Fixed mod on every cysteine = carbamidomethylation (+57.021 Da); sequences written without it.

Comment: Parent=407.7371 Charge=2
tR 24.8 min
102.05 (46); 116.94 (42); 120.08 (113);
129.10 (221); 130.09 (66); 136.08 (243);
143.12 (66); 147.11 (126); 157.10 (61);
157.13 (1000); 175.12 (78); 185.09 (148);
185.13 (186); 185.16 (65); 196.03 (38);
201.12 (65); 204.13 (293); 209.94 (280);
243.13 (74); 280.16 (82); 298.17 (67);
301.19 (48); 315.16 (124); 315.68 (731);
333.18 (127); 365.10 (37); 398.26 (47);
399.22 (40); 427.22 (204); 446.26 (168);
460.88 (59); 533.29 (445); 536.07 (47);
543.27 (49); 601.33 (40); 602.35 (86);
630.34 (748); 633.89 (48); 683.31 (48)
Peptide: AIPSLEGK, 99%
Calculated mass: 813.4596 Da
Share of listed intensity explained: 78%
Residues the ladder does not order: A1-I2
Peak annotations: 102.05 [immonium E]; 129.10 [y1-H2O+]; 130.09 [y1-NH3+]; 147.11 [y1+]; 157.10 [int. PS-CO]; 157.13 [a2+]; 185.09 [int. PS]; 185.13 [b2+]; 201.12 [int. SL]; 204.13 [y2+]; 243.13 [int. LE]; 280.16 [int. IPS-H2O]; 298.17 [int. IPS]; 315.16 [y3-H2O+]; 315.68 [y6++]; 333.18 [y3+]; 399.22 [precursor-NH3++]; 427.22 [int. PSLE]; 446.26 [y4+]; 533.29 [y5+]; 630.34 [y6+]

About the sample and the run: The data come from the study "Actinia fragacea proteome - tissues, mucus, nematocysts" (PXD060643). The sample derives from Actinia fragacea. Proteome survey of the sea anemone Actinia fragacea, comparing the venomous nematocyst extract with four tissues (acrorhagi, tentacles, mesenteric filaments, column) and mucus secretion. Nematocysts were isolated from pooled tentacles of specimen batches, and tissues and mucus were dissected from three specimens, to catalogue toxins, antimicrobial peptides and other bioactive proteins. Conditions of this sample: extract: SDT buffer protein extract, trypsin digest. Proteins were digested with trypsin. Instrument: Q Exactive HF.